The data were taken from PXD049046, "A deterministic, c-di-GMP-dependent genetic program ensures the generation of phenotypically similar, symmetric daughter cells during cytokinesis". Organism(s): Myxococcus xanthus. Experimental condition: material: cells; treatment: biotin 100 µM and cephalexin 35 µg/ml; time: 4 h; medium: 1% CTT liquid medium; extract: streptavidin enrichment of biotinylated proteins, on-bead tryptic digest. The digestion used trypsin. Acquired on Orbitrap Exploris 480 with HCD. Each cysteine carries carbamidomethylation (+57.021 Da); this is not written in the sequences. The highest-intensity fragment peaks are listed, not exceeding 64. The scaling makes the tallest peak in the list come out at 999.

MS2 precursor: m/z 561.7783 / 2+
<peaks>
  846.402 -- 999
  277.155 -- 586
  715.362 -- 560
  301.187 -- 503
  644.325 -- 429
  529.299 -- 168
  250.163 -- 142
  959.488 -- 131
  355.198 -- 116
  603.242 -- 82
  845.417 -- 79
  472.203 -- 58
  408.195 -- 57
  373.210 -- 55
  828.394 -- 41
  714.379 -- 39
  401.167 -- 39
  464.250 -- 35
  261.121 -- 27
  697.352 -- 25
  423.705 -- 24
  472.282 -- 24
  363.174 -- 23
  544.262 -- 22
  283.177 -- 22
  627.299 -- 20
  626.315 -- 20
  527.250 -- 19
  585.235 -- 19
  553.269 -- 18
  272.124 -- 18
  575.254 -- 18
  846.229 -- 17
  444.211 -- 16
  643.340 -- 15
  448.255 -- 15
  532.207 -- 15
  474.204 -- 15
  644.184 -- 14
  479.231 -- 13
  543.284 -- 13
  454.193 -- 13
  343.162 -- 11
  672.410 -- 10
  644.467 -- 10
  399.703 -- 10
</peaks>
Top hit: YLMAN[Deamidated]GVEPK
Chance of being right: 0.99
Molecular formula: C50H79N11O16S; Calculated monoisotopic mass: 1121.5427 Da; Intensity explained: 72%; Cleavages seen: 6 of 9; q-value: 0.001; Neutral mass: 1121.542 Da; Order taken from the database: G6-V7, E8-K10
Fragment annotation:
mz,ion
272.124,int(N[Deamidated]GV)
277.155,b2
343.162,int(AN[Deamidated]GV)
355.198,y3-H2O
373.210,y3
401.167,int(N[Deamidated]GVE)
408.195,b3
423.705,y8^2
479.231,b4
529.299,y5
553.269,precursor-NH3^2
626.315,y6-H2O
627.299,y6-NH3
644.325,y6
697.352,y7-H2O
715.362,y7
828.394,y8-H2O
846.402,y8
959.488,y9